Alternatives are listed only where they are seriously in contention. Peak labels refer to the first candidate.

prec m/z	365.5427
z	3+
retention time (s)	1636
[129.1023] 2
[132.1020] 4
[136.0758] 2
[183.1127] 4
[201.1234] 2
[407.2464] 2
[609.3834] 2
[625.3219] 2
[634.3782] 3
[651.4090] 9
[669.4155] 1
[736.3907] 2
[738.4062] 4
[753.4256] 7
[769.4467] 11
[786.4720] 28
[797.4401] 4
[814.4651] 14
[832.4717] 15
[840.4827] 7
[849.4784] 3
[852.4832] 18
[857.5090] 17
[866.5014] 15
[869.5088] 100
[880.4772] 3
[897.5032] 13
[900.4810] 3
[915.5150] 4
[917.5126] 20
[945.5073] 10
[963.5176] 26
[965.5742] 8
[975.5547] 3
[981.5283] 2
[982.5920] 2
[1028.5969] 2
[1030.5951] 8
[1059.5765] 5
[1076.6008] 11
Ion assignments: y1 (132.1020) | Y immonium (136.0758) | a2 (201.1234) | b5-H2O (651.4090) | b5 (669.4155) | y5 (738.4062) | b6-H2O (814.4651) | b6 (832.4717) | y6-NH3 (849.4784) | y6 (866.5014) | b7-H2O (945.5073) | b7 (963.5176) | y7 (965.5742)
Interpretation: EVKRRYML
Confidence in the match: 0.99
Intensity explained: 28%; Protein: Sodium/myo-inositol cotransporter (SLC5A3, P53794); Residues: 212-219; Observed mass: 1093.606 Da; Stretches of unproven order: none

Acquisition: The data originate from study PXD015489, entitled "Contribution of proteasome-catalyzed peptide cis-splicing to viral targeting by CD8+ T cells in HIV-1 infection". Derived from Homo sapiens. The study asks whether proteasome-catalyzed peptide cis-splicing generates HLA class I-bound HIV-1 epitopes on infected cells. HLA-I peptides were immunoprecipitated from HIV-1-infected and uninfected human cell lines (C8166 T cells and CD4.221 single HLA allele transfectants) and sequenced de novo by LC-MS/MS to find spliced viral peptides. The sample: strain: C8166; material: T cell line cells; treatment: uninfected; extract: HLA class I-bound peptides (W6/32 immunoprecipitation). No protease was added before measurement. MS used: Orbitrap Fusion Lumos.